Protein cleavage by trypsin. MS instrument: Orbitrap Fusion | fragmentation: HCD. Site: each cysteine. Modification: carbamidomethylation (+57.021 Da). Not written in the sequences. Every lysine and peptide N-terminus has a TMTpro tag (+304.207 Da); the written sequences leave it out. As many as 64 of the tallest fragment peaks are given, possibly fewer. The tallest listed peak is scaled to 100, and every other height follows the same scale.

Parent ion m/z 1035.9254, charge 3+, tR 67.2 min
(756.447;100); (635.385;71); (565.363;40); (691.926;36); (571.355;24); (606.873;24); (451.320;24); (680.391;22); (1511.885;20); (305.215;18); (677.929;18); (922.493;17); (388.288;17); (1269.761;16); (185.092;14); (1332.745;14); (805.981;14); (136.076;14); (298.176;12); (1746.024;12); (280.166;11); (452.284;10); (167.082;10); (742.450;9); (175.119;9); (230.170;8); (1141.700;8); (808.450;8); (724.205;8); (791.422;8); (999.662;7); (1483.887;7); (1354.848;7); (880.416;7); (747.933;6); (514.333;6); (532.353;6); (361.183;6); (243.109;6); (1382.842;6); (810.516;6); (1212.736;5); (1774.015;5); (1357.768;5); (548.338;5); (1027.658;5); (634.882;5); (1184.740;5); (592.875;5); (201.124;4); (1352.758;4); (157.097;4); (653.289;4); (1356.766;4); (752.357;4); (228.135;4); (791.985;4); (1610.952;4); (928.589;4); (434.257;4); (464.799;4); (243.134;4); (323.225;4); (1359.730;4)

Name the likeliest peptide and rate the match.
ARPVVTVNAGLEVYPSILNQDNK
Posterior probability: 99%
Next best: none found

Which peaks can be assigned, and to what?
136.076 is imm(Y); 157.097 is int. PS-CO; 167.082 is int. PS-H2O; 185.092 is int. PS; 201.124 is int. VT; 228.135 is int. LN; 243.109 is int. NQ; 243.134 is int. LE; 280.166 is int. PSI-H2O; 298.176 is int. PSI; 305.215 is tag ion; 451.320 is y1; 464.799 is b6++; 514.333 is b7++; 532.353 is b2; 548.338 is y2-NH3; 565.363 is y2; 571.355 is b8++; 606.873 is b9++; 635.385 is b10++; 680.391 is y3; 691.926 is b11++; 747.933 is b12-NH3++; 756.447 is b12++; 791.422 is y4-NH3; 805.981 is b13++; 808.450 is y4; 810.516 is b5-NH3; 922.493 is y5; 928.589 is b6; 999.662 is a7; 1027.658 is b7; 1141.700 is b8; 1184.740 is a9; 1212.736 is b9; 1269.761 is b10; 1332.745 is y9; 1354.848 is a11; 1356.766 is y22-H2O++; 1382.842 is b11; 1483.887 is a12; 1511.885 is b12; 1610.952 is b13; 1746.024 is a14; 1774.015 is b14

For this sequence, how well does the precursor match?
The calculated m/z comes out at 1035.9233, for an error of +2.1 ppm.

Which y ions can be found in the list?
y1, y2, y3, y4, y5 and y9.

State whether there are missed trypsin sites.
No, none.

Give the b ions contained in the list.
b2, b6, b7, b8, b9, b10, b11, b12, b13 and b14.